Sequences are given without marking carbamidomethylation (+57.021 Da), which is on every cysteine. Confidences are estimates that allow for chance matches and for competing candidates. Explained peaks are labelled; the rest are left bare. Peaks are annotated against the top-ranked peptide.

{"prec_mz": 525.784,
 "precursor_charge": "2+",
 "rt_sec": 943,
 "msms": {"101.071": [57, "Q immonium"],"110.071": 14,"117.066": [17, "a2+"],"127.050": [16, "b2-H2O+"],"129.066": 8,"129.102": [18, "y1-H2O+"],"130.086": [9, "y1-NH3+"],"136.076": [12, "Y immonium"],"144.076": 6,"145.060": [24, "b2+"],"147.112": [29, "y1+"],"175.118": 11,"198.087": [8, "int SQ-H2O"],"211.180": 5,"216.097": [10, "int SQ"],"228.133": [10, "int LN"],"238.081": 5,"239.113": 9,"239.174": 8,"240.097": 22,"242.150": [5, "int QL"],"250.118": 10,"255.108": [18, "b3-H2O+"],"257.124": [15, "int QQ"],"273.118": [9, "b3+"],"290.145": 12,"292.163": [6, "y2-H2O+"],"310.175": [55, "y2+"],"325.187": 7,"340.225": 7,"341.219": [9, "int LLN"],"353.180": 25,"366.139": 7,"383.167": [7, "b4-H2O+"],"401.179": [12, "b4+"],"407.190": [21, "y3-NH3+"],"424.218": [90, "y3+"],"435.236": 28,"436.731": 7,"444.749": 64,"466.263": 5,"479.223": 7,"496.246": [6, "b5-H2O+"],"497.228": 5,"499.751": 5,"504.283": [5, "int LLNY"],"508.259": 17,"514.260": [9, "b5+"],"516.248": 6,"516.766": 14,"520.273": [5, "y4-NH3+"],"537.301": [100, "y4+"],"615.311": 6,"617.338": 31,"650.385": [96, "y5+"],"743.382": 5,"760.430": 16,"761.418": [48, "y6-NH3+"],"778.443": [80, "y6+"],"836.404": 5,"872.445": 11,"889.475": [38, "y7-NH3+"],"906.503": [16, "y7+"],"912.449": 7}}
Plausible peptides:
- GSQQLLNYK	0.99
Molecular formula: C46H75N13O15
Bond coverage: 7 of 8
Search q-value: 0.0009
Protein match: Semenogelin-2 (SEMG2, Q02383)
Cleavage: one end was not made by the enzyme

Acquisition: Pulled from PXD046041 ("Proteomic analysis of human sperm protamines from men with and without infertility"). Species: Homo sapiens. Sample details: material: sperm; extract: acid-extracted protamines, gel bands of protamine 1 and 2. Protease used: trypsin. Source instrument: Orbitrap Fusion Lumos.